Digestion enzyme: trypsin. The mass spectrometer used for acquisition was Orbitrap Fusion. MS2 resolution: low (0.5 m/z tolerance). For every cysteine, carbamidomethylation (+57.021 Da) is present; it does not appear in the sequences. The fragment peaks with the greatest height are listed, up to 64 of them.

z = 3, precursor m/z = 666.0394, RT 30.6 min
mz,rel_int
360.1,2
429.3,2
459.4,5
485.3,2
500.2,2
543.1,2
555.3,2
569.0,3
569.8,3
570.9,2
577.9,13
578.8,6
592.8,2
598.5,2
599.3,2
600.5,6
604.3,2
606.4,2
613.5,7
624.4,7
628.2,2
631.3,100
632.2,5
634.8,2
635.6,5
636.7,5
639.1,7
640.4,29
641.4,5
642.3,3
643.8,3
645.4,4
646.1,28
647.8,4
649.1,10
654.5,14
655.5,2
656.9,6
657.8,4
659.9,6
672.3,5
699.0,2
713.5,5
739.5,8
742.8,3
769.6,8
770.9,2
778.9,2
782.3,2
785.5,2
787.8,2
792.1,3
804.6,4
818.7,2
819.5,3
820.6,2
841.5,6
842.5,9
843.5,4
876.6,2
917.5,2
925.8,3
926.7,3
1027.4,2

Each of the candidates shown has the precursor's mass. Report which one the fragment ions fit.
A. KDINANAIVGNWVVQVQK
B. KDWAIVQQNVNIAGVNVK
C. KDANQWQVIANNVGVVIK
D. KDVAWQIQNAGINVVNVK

It's D: KDVAWQIQNAGINVVNVK.

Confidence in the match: almost certain, 99%
Peak assignments:
b10^2	577.9
y8	842.5
b14^2	769.6
b7	841.5
y4	459.4
y6	672.3
y8 iso1	843.5
y7	785.5